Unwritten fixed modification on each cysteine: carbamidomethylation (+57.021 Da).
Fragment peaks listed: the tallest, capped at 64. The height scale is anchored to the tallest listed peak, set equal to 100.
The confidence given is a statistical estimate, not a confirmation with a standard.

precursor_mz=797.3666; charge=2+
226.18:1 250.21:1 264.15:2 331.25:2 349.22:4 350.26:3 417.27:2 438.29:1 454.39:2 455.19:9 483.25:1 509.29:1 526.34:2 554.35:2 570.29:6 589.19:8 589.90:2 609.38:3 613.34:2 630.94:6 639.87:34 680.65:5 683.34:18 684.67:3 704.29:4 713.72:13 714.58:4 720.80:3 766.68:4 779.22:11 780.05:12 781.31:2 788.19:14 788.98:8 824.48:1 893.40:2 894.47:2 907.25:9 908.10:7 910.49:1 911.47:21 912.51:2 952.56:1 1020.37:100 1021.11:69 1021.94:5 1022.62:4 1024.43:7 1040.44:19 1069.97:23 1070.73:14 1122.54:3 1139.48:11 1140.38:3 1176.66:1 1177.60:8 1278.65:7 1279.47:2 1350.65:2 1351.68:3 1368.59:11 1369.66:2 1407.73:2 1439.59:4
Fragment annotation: 226.18 -> y2, 455.19 -> y4, 570.29 -> y5, 630.94 -> y11-H2O++, 639.87 -> y11++, 683.34 -> b5 or y6, 704.29 -> y12++, 781.31 -> b6-NH3, 788.19 -> precursor-H2O++, 894.47 -> y8-NH3, 911.47 -> y8, 912.51 -> y8 iso1, 1022.62 -> y9-H2O, 1024.43 -> b8, 1040.44 -> y9, 1122.54 -> b9-NH3, 1139.48 -> b9, 1140.38 -> b9 iso1, 1177.60 -> y10, 1278.65 -> y11, 1279.47 -> y11 iso1, 1351.68 -> b11-NH3, 1368.59 -> b11, 1369.66 -> b11 iso1, 1439.59 -> b12
Proposed peptide: WETHEDILDNDAK(+8.01), probability 99%
Mods: a heavy SILAC label on K13
Monoisotopic mass: 1592.7198 Da
Error: -0.7 ppm
Bonds covered: 9 of 12
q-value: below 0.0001
Protein's organism: Staphylococcus aureus

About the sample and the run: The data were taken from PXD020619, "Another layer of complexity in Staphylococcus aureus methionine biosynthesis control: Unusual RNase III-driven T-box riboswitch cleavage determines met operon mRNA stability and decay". Derived from Staphylococcus aureus subsp. aureus str. Newman. Sample conditions: strain: Newman; material: cells; medium: chemically defined medium without methionine; treatment: methionine addition after methionine deprivation; dose: 10 mM methionine. The proteins were cleaved with trypsin. The fragment scans are low resolution (about ±0.5 m/z).